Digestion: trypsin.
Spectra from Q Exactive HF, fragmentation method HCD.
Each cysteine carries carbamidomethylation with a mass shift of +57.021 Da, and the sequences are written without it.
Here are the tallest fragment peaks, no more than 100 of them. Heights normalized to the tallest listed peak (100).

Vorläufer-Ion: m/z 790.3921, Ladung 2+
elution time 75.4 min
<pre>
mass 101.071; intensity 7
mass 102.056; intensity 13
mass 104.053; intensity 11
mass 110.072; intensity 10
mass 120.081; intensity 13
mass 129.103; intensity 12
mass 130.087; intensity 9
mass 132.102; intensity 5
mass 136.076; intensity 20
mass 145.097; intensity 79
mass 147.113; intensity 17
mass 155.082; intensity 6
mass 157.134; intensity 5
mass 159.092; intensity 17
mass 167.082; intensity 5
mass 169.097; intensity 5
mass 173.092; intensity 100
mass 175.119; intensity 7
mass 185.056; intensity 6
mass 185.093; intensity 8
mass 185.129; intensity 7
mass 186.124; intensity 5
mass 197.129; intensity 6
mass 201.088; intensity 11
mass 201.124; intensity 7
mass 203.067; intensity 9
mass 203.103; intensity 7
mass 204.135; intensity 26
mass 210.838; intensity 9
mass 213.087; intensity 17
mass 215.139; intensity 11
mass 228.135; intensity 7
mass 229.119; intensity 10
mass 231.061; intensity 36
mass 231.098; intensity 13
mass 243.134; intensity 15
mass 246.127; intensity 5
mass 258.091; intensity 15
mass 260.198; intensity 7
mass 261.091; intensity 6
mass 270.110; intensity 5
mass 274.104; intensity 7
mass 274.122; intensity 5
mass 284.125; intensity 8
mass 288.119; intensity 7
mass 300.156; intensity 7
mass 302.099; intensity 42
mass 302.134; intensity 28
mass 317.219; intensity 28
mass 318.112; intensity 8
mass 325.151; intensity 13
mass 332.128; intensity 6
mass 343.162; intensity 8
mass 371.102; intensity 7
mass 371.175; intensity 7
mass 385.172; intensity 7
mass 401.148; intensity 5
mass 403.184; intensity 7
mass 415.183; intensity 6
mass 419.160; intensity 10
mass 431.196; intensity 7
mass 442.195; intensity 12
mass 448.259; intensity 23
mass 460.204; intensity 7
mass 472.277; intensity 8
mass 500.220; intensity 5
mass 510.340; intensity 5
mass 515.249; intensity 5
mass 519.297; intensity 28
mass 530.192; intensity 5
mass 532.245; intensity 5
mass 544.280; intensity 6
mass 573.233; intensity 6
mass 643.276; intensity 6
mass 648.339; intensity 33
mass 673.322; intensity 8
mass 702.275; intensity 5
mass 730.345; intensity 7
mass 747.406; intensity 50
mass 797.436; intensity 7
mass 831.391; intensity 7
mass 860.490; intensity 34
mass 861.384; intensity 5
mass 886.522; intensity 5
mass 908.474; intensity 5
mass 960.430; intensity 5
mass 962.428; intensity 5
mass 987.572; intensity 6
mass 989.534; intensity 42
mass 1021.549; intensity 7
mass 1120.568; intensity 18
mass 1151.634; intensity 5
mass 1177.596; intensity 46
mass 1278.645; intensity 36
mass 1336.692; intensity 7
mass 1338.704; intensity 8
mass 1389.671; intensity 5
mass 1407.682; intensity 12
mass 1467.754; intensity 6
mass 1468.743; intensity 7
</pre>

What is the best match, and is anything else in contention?
#1 TAETGMQ[Deamidated]IVEAMLGK	very high

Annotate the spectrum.
102.056	E immonium
104.053	M immonium
129.103	y1-H2O
130.087	y1-NH3
145.097	a2
147.113	y1
155.082	b2-H2O
173.092	b2
186.124	y2-H2O
201.088	int AE
201.124	int VE-CO
203.103	int ET-CO
204.135	y2
213.087	int ET-H2O
215.139	int Q[Deamidated]I-CO
229.119	int VE
231.098	int ET
243.134	int Q[Deamidated]I
261.091	int MQ[Deamidated]
270.110	int ETG-H2O
284.125	b3-H2O
288.119	int ETG
300.156	int VEA
302.134	b3
317.219	y3
318.112	int GMQ[Deamidated]
332.128	int EAM
385.172	b4-H2O
403.184	b4
419.160	int ETGM
431.196	int GMQ[Deamidated]I
442.195	b5-H2O
448.259	y4
460.204	b5
519.297	y5
573.233	b6-H2O
648.339	y6
702.275	b7-H2O
747.406	y7
860.490	y8
989.534	y9
1120.568	y10
1177.596	y11
1278.645	y12
1389.671	y13-H2O
1407.682	y13

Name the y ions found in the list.
y1, y2, y3, y4, y5, y6, y7, y8, y9, y10, y11, y12 and y13.

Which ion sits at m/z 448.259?
The ion y4 gives the peak at m/z 448.259; it corresponds to the last 4 residues (MLGK), charge 1+.